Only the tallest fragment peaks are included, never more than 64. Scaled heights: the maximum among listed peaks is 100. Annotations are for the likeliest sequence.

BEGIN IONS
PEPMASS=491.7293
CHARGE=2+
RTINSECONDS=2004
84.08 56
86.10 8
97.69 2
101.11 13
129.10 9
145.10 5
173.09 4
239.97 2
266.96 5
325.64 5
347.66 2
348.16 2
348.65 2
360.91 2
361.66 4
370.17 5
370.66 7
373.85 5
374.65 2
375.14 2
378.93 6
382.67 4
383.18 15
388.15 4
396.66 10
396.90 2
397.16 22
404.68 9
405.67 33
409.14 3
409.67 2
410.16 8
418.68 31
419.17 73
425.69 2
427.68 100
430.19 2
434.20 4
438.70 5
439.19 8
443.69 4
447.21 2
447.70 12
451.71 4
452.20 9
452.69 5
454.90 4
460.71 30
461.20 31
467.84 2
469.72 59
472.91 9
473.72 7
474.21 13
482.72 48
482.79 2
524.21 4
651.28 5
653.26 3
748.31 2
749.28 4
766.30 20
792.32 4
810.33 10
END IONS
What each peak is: none made
Top hit: none found
Measured neutral mass: 981.444 Da

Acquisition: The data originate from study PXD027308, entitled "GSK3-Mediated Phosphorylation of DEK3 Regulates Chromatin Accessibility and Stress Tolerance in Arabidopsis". Taxonomy: Arabidopsis thaliana. Conditions of this sample: material: seedling nuclei; time: 10 days old; treatment: GFP immunoprecipitation; extract: anti-GFP pull-down of cross-linked nuclear extract. Proteins were digested with trypsin. These are HCD spectra acquired on Q Exactive.